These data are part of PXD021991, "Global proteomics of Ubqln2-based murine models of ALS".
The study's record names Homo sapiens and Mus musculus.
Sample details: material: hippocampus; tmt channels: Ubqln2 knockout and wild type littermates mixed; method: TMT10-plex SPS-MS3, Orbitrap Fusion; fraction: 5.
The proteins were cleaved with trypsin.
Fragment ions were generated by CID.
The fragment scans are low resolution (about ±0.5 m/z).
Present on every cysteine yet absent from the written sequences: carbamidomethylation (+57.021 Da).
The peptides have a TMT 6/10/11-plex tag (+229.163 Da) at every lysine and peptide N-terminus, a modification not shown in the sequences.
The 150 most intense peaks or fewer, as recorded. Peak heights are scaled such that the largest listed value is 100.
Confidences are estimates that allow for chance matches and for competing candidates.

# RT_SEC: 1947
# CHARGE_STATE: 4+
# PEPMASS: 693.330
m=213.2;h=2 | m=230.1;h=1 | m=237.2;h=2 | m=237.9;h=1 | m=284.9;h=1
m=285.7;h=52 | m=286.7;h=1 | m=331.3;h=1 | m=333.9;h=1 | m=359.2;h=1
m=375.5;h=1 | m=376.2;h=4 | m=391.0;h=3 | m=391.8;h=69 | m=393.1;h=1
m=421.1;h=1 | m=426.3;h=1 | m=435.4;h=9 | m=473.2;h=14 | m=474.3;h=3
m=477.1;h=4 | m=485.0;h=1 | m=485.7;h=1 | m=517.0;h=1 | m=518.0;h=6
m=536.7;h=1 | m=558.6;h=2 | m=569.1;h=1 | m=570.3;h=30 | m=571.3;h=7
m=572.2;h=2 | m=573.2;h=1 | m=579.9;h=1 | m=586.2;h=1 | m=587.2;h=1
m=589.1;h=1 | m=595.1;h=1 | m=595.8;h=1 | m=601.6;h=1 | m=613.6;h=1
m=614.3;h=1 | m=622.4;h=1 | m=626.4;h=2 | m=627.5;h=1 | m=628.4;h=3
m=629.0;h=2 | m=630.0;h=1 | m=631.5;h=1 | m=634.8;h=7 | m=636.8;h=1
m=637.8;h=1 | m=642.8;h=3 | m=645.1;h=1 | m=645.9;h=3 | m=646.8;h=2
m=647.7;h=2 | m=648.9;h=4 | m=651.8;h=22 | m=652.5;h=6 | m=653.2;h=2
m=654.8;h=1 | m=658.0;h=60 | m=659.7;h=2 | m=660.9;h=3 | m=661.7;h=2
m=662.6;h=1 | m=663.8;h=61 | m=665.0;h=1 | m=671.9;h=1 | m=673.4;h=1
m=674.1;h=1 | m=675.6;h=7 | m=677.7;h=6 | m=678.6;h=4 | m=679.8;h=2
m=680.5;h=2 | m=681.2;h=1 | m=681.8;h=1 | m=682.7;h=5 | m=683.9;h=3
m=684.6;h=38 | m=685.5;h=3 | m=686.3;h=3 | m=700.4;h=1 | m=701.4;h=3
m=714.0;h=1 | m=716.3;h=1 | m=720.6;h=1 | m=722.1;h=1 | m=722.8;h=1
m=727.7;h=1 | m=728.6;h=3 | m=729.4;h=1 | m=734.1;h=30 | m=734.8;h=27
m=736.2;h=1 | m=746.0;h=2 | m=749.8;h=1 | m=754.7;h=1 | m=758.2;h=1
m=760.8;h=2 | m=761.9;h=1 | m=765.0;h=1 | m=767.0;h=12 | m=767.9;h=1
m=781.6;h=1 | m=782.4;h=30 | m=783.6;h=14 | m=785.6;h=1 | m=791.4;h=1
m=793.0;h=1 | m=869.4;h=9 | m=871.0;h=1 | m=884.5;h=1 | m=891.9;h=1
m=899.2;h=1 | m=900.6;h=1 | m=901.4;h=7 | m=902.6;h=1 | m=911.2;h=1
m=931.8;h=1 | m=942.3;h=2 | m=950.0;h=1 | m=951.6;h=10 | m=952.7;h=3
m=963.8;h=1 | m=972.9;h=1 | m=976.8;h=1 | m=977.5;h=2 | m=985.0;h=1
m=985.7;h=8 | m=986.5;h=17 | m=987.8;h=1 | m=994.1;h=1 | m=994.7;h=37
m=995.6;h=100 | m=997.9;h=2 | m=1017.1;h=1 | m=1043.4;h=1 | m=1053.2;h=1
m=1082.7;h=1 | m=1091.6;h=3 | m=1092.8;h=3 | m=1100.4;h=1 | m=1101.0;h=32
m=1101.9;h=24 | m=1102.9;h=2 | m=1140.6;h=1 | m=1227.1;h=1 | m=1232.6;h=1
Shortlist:
1. TGSEHNGPMDGQSGSETSPDPPK 0.99
Modifications: only the fixed ones
Source protein: Heat shock 70 kDa protein 4L (Hspa4l, P48722)
Neutral mass: 2769.291 Da
Assigned peaks:
- y1, 376.2
- y2, 473.2
- y2^2, 237.2
- y3, 570.3
- y3^2, 285.7
- y5, 782.4
- y5^2, 391.8
- y6, 869.4
- y6^2, 435.4
- b10^2, 628.4
- b17^2, 951.6
- b18^2, 994.7
- b20^2, 1101.0
- y2 iso1, 474.3
- y3 iso1, 571.3